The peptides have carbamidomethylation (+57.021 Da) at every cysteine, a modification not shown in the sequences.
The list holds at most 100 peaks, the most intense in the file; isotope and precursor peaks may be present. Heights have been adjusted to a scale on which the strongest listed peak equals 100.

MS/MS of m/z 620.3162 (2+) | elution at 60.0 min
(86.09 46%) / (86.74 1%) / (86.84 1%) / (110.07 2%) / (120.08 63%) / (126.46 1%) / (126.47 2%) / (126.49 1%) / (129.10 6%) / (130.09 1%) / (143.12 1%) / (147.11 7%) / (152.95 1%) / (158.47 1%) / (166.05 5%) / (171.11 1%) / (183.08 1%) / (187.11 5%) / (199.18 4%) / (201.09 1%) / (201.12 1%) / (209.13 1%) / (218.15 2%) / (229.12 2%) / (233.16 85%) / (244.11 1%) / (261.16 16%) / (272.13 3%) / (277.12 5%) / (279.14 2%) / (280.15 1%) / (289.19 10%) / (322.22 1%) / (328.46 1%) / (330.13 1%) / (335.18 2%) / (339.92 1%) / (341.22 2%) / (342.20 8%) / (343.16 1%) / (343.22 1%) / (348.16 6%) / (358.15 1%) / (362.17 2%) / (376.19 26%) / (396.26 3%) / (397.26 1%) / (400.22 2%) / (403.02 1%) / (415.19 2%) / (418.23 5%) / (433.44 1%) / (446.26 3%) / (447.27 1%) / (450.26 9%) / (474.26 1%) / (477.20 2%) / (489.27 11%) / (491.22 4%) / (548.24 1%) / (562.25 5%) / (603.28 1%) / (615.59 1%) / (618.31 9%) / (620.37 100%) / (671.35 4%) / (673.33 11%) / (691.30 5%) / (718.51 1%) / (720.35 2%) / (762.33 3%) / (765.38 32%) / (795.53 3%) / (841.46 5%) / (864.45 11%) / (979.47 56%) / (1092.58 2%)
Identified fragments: 147.11: y1, 218.15: y2, 289.19: y3, 418.23: y4, 489.27: y5, 618.31: y6, 765.38: y7, 864.45: y8, 979.47: y9, 261.16: b2, 376.19: b3, 129.10: y1-H2O, 130.09: y1-NH3, 201.12: y2-NH3, 400.22: y4-H2O, 233.16: a2, 183.08: int. EA-H2O, 201.09: int. EA, 229.12: int. ID, 272.13: int. AEA, 277.12: int. FE, 330.13: int. EAE, 343.16: int. AEAA, 348.16: int. FEA, 362.17: int. DVF, 477.20: int. FEAE, 491.22: int. DVFE, 86.09: immonium L/I, 120.08: immonium F
Possible peptides: {"FIDVFEAEAAK": 0.99}
Formula: C58H86N12O18
Calculated monoisotopic mass: 1238.6183 Da
Precursor error: -0.4 ppm
Intensity explained: 66%
Backbone bonds with an ion: 9 of 10
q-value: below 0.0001
Measured neutral mass: 1238.618 Da

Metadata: The biological material was derived from Sordaria macrospora. Conditions of this sample: strain: R19027 (wild type); genotype: wild type; genome: PRJNA391581; material: mycelium; time: 7 days; medium: BMM liquid medium; method: trypsin digestion, pH 8. Proteins were digested with trypsin.